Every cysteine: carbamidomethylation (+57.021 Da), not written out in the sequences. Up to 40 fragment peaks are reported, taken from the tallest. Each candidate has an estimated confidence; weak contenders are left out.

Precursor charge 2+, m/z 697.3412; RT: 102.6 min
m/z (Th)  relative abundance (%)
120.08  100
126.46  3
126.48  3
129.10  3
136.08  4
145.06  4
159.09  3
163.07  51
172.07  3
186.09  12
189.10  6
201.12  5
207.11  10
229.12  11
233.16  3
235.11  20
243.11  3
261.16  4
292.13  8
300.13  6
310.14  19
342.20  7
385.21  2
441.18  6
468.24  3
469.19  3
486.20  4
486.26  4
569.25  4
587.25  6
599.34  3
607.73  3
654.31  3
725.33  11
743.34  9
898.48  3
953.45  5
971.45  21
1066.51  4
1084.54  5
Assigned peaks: y2 +SG at 163.07, y3 +F at 310.14, b3 +GGG at 172.07, b4 +Q at 300.13, b6 +WT at 587.25, b8 +GV at 743.34, b10 +LD at 971.45, b11 +I at 1084.54, y2-H2O at 145.06, y3-H2O at 292.13, b5-NH3 at 469.19, b6-H2O at 569.25, b8-H2O at 725.33, b10-H2O at 953.45, b11-H2O at 1066.51, internal-GQ at 186.09, internal-LD-CO at 201.12, internal-FS-CO at 207.11, internal-LD at 229.12, internal-IF-CO at 233.16, internal-FS at 235.11, internal-GGQ at 243.11, internal-IF at 261.16, internal-LDI at 342.20, internal-GVLD at 385.21, F immonium at 120.08, W immonium at 159.09
Peptide call: GGGQWTGVLDIFSG, almost certain, 99%
Modifications: none; Backbone bonds with an ion: 7 of 13; Taxon: Sordaria macrospora; Measured neutral mass: 1392.668 Da; Residues the ladder does not order: W5-T6, G7-V8, L9-D10, S13-G14

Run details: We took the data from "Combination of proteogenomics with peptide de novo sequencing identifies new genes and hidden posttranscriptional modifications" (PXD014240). The sample was obtained from Sordaria macrospora. The enzyme used for digestion was trypsin.